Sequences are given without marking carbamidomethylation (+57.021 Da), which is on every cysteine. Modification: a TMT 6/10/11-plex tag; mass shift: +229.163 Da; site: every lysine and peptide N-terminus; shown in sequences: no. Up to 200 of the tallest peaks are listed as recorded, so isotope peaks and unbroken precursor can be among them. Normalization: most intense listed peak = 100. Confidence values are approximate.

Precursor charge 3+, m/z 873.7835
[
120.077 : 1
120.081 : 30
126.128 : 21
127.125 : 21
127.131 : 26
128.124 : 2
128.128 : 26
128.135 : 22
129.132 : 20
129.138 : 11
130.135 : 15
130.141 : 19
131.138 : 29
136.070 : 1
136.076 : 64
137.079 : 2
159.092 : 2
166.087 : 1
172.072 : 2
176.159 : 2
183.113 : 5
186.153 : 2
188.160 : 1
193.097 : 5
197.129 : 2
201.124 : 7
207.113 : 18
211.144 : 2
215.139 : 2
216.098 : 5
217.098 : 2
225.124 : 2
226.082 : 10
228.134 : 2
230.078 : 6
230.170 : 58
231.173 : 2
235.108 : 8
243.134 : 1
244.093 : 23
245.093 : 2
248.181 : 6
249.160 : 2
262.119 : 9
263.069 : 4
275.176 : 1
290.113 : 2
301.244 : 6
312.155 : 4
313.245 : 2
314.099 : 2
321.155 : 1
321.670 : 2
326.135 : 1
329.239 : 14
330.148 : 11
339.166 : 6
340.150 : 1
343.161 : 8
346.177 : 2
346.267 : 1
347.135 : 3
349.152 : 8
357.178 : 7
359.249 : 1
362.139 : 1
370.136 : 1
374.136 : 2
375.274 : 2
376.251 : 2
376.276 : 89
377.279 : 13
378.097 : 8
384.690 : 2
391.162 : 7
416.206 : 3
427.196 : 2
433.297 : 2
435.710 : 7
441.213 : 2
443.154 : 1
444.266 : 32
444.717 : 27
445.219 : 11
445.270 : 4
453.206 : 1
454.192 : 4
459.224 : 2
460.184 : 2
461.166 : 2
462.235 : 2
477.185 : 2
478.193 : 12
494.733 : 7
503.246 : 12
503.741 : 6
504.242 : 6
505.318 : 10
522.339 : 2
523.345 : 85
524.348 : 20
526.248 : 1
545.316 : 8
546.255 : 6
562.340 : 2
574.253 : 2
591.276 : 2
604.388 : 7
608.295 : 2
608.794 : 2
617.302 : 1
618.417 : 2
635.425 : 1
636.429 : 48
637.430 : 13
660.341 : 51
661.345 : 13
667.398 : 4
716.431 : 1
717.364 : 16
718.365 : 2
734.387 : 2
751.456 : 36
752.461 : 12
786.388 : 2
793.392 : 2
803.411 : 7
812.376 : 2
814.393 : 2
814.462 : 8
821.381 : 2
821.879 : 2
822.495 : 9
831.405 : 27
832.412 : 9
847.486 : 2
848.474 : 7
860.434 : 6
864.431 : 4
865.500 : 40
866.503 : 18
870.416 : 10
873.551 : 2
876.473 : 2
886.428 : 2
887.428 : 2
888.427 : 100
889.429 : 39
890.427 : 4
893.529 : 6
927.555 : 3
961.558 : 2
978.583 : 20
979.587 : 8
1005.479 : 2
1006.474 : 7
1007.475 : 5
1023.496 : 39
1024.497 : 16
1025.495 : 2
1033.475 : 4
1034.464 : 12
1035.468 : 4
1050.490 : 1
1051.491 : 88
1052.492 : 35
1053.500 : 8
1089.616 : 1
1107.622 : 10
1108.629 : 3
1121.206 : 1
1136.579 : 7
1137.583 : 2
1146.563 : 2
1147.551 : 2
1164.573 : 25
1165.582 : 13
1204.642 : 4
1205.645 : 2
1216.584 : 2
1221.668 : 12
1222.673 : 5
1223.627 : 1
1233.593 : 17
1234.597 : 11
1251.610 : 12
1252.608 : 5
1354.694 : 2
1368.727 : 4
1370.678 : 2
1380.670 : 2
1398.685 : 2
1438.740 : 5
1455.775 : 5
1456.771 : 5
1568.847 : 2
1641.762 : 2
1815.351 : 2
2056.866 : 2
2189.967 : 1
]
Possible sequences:
1. VDTDGNGYISFNELNDLFK [confident]
Modifications: only the fixed ones; Theoretical neutral mass: 2618.3270 Da; Error: +0.6 ppm; Intensity explained: 85%; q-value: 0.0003; From protein: Plastin-2 (LCP1, P13796); Precursor neutral mass: 2618.329 Da
Annotated peaks: y1 at 376.276; y2 at 523.345; y3 at 636.429; y4 at 751.456; y5 at 865.500; y6 at 978.583; y7 at 1107.622; y8 at 1221.668; y9 at 1368.727; y10 at 1455.775; y11 at 1568.847; b1 at 329.239; b2 at 444.266; b3 at 545.316; b4 at 660.341; b5 at 717.364; b6 at 831.405; b7 at 888.427; b8 at 1051.491; b9 at 1164.573; b10 at 1251.610; b11 at 1398.685; b13 at 1641.762; y1-17 at 359.249; y3-18 at 618.417; y5-18 at 847.486; y5-17 at 848.474; y6-17 at 961.558; y7-18 at 1089.616; y8-17 at 1204.642; y10-17 at 1438.740; b7-18 at 870.416; b8-18 at 1033.475; b8-17 at 1034.464; b9-18 at 1146.563; b9-17 at 1147.551; b10-18 at 1233.593; b11-18 at 1380.670; a1 at 301.244; a6 at 803.411; a7 at 860.434; a8 at 1023.496; a9 at 1136.579; a11 at 1370.678; int. GN at 172.072; int. IS-18 at 183.113; int. IS at 201.124; int. SF-28 at 207.113; int. EL-28 at 215.139; int. NE-28 at 216.098; int. SF-18 at 217.098; int. EL-18 at 225.124; int. NE-18 at 226.082; int. LN at 228.134; int. ND at 230.078; int. SF at 235.108; int. EL at 243.134; int. NE at 244.093; int. FN at 262.119; int. NEL-18 at 339.166; int. LND at 343.161; int. SFN at 349.152; int. NEL at 357.178; int. FNE at 391.162; int. ISFN at 462.235; int. SFNE at 478.193; int. FNEL at 504.242; Imm-F at 120.081; Imm-Y at 136.076; cleaved tag at 230.170; tag reporter at 126.128; tag reporter at 127.125; tag reporter at 127.131; tag reporter at 128.124; tag reporter at 128.128; tag reporter at 128.135; tag reporter at 129.132; tag reporter at 129.138; tag reporter at 130.135; tag reporter at 130.141; tag reporter at 131.138; Imm-Y M+1 at 137.079; cleaved tag M+1 at 231.173; y1 M+1 at 377.279; b2 M+1 at 445.270; y2 M+1 at 524.348; y3 M+1 at 637.430; b4 M+1 at 661.345; b5 M+1 at 718.365; y4 M+1 at 752.461; b6 M+1 at 832.412; y5 M+1 at 866.503; b7 M+1 at 889.429; b7 M+2 at 890.427; y6 M+1 at 979.587; a8 M+1 at 1024.497; a8 M+2 at 1025.495; b8-17 M+1 at 1035.468; b8 M+1 at 1052.492; b8 M+2 at 1053.500; y7 M+1 at 1108.629; a9 M+1 at 1137.583; b9 M+1 at 1165.582; y8-17 M+1 at 1205.645; y8 M+1 at 1222.673; b10-18 M+1 at 1234.597; b10 M+1 at 1252.608; y10 M+1 at 1456.771

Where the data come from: Sample origin: Homo sapiens. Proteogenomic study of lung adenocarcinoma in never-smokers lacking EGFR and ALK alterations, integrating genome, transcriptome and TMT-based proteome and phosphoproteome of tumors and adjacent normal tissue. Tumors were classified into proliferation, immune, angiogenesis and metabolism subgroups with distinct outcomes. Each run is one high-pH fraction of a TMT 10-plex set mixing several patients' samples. Experimental condition: material: lung tissue; clinical group: never-smoker lung adenocarcinoma without EGFR or ALK alteration; extract: tryptic peptides, high-pH reversed-phase fraction, global proteome; fraction: 20. Protease used: trypsin. Fragmentation by HCD; spectra measured on Q Exactive.